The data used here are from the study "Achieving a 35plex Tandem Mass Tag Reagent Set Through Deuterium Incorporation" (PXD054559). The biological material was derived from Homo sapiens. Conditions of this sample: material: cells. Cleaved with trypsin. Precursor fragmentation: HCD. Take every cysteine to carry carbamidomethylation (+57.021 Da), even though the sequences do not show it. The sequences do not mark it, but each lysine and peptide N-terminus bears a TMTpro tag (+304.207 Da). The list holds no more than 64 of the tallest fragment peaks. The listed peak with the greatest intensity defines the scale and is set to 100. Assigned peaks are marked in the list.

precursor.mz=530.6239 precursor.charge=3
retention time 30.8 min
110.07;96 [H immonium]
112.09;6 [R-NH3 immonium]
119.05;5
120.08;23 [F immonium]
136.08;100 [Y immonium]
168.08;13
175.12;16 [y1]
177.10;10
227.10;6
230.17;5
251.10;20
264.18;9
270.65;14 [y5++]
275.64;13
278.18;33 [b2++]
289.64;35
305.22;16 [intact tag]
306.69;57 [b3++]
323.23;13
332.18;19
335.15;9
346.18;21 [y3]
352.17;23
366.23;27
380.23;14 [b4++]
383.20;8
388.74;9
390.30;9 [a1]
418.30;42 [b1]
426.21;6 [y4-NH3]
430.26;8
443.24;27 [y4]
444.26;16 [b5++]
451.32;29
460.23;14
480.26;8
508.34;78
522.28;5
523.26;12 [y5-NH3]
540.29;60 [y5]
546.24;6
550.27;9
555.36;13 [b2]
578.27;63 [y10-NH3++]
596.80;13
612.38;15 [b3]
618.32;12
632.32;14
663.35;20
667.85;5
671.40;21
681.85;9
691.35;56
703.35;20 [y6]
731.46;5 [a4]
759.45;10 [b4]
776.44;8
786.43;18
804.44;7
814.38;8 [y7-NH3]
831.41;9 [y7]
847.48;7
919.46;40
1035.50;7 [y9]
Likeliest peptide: LHGFQYPPGNR
Confidence: very high
Modifications: only the fixed ones | Formula: C67[13C]7H109N19[15N]2O18 | Monoisotopic mass: 1588.8435 Da | Error: +4.0 ppm | From protein: RNA-binding protein 45 (RBM45, Q8IUH3) | Position in protein: 306-316 | Precursor neutral mass: 1588.850 Da | Order not shown by the fragments: G9-N10